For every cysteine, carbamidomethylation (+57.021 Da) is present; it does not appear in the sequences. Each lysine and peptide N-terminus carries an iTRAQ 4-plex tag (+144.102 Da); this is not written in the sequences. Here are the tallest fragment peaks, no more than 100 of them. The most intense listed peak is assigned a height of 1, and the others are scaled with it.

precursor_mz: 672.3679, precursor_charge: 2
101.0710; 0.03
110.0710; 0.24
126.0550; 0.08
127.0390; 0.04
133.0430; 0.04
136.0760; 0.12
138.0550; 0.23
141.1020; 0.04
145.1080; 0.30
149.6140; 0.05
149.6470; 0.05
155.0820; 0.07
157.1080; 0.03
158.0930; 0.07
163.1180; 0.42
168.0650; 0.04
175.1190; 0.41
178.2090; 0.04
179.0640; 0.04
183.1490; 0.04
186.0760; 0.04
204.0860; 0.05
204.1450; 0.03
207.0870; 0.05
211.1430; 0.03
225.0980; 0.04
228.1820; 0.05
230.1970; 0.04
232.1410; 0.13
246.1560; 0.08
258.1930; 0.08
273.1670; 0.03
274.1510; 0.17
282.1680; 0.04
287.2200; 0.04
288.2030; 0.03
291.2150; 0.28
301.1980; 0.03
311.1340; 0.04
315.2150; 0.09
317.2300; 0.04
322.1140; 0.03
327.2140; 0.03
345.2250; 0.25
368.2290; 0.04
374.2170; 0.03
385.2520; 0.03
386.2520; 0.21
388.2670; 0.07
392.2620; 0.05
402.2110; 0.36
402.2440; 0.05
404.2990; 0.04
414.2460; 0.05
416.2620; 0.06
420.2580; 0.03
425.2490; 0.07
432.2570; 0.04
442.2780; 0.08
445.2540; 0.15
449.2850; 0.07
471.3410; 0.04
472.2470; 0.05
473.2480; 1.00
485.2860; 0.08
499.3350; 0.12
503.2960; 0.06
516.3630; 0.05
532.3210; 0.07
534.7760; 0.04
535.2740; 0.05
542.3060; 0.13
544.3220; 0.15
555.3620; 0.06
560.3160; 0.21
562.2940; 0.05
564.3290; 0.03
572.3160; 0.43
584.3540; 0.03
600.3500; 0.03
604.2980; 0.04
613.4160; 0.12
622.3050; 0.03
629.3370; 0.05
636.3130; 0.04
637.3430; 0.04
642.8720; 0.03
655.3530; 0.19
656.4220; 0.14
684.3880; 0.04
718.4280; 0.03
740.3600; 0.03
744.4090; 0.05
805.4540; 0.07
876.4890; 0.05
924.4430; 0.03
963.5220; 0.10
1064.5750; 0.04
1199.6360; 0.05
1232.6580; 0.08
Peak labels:
y7-H2O(2+) 473.2480
intact tag 145.1080
y1 291.2150
Imm-H 110.0710
b4-H2O 535.2740
b1 282.1680
y2 404.2990
Imm-C(cam) 133.0430
y3 564.3290
Peptide candidates:
1. HVDGNLCIK [70%]

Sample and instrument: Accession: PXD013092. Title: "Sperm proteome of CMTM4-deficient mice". Organism: Mus musculus. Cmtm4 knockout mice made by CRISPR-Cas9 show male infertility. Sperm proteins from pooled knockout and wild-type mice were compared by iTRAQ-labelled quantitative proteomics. Recorded for this sample: material: sperm; itraq mix: Cmtm4 knockout and wild type. Protease used: trypsin. Acquisition was done on Q Exactive.